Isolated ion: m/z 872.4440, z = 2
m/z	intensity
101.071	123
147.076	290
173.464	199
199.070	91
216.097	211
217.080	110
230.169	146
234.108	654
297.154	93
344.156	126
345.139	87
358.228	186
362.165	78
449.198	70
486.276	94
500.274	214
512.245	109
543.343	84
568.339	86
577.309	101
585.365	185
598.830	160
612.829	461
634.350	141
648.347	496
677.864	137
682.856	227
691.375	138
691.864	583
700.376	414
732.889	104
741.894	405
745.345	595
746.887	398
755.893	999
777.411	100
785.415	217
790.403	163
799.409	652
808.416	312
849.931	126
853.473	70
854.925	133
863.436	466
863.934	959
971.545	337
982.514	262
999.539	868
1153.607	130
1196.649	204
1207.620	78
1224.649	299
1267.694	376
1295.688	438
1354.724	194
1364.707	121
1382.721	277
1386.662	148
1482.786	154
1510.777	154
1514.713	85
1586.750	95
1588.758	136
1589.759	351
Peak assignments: {"imm. Q": 101.071, "y_1": 147.076, "y_2-H2O": 216.097, "y_2-NH3": 217.080, "tag ion": 230.169, "y_2": 234.108, "PGAA internal": 297.154, "y_3-H2O": 344.156, "y_3-NH3": 345.139, "b_1": 358.228, "y_3": 362.165, "y_4": 449.198, "b_7²⁺": 500.274, "PGAASQ internal": 512.245, "b_3-NH3": 568.339, "b_9²⁺": 577.309, "b_3": 585.365, "b_10²⁺": 612.829, "b_11²⁺": 648.347, "b_12-H2O²⁺": 682.856, "b_12²⁺": 691.864, "y_8": 745.345, "b_13-H2O²⁺": 746.887, "b_13²⁺": 755.893, "b_14-H2O²⁺": 790.403, "b_14²⁺": 799.409, "b_6-NH3": 853.473, "precursor-H2O²⁺": 863.436, "precursor-NH3²⁺": 863.934, "a_7": 971.545, "b_7-NH3": 982.514, "b_7": 999.539, "b_9": 1153.607, "a_10": 1196.649, "b_10-NH3": 1207.620, "b_10": 1224.649, "a_11": 1267.694, "b_11": 1295.688, "a_12": 1354.724, "b_12-H2O": 1364.707, "b_12": 1382.721, "y_14": 1386.662, "a_13": 1482.786, "b_13": 1510.777}
Proposed sequence: (tmt)-QARPTSEPGAASQSQ, probability 99%
Modified residues: a TMT 6/10/11-plex tag on the N-terminus | Precursor error: -0.9 ppm | Explained intensity: 79% | Source protein: Putative mRNA decapping protein (CTHT_0038110, G0S8A3) | Protein positions: 332-346 | Organism: Chaetomium thermophilum | Order not shown by the fragments: A2-R3, P4-E7, P8-G9

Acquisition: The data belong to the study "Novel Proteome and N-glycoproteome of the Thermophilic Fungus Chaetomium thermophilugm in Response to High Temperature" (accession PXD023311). Source species: Thermochaetoides thermophila. Digestion protease: trypsin. Fragmentation: HCD; instrument: Q Exactive Plus.